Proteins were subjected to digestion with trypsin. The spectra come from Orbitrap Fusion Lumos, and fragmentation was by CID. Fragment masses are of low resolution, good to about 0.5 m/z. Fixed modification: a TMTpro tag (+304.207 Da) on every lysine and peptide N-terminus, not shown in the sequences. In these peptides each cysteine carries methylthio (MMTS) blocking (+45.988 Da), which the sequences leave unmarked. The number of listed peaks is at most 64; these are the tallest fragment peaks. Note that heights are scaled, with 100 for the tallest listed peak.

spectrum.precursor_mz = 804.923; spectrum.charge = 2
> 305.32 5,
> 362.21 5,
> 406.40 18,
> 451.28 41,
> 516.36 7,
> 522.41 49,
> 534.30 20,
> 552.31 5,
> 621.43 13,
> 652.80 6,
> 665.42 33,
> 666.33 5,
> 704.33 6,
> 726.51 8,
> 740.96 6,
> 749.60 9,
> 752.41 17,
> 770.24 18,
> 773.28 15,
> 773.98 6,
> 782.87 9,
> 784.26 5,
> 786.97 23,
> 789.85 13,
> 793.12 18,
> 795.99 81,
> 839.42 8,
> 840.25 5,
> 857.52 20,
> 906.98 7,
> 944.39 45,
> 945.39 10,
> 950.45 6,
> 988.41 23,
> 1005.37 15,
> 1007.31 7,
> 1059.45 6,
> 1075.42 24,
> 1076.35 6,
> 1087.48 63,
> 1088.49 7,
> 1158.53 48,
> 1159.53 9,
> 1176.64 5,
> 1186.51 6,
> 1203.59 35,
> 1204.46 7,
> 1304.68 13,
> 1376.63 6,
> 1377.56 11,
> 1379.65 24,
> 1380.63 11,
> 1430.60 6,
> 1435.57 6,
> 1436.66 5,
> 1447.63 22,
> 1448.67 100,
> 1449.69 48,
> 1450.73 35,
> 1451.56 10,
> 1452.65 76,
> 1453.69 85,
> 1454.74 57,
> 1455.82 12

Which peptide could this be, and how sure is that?
TQMSSCVAK
Conf.: high, 99%

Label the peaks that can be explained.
[(406.40, "b1"), (451.28, "y1"), (516.36, "b2-H2O"), (522.41, "y2"), (534.30, "b2"), (621.43, "y3"), (665.42, "b3"), (666.33, "b3 M+1"), (752.41, "b4"), (795.99, "prec-H2O²⁺"), (857.52, "y5"), (944.39, "y6"), (945.39, "y6 M+1"), (988.41, "b6"), (1059.45, "a7"), (1075.42, "y7"), (1076.35, "y7 M+1"), (1087.48, "b7"), (1088.49, "b7 M+1"), (1158.53, "b8"), (1159.53, "b8 M+1"), (1186.51, "y8-NH3"), (1203.59, "y8"), (1204.46, "y8 M+1")]